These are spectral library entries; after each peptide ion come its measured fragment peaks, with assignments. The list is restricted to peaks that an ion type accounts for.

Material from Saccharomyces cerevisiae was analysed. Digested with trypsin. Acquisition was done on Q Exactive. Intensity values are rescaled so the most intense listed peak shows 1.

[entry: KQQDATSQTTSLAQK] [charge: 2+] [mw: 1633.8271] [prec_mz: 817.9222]
mass	I(rel)	label
129.10	1.00	y1-H2O
147.11	0.55	y1
239.15	0.64	b2-H2O
240.13	0.70	b2-NH3
257.16	0.68	b2
275.17	0.52	y2
346.21	0.73	y3
546.32	0.87	y5
748.42	0.63	y7
1135.59	0.55	y11
1250.62	0.72	y12
Chance of being right: 99%

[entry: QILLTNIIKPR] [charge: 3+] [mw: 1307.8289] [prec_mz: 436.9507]
mass	I(rel)	label
101.07	0.06	a1
175.12	0.34	y1
214.15	0.25	a2
224.14	0.09	b2-H2O
272.17	0.32	y2
311.17	0.06	int(LTN-H2O)
329.18	0.08	int(LTN)
337.22	0.09	b3-H2O
370.74	0.07	y6++
400.27	0.49	y3
421.26	0.30	y7++
477.81	0.24	y8++
513.35	1.00	y4
626.43	0.28	y5
665.40	0.27	b6-H2O
740.47	0.26	y6
824.49	0.10	y7-NH3
841.52	0.25	y7
Chance of being right: 99%

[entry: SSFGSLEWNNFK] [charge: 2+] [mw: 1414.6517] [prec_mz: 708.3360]
mass	I(rel)	label
102.05	0.06	E immonium
120.08	1.00	F immonium
129.10	0.24	y1-H2O
147.08	0.06	a2
147.11	0.05	y1
159.09	0.07	W immonium
175.07	0.07	b2
294.18	0.05	y2
304.13	0.05	b3-H2O
408.22	0.07	y3
430.17	0.05	int(EWN)
522.26	0.14	y4
837.38	0.17	y6
950.48	0.08	y7
1020.49	0.12	y8-NH3
1037.51	0.12	y8
1094.51	0.15	y9
1095.52	0.18	y9 isotope
Chance of being right: 99%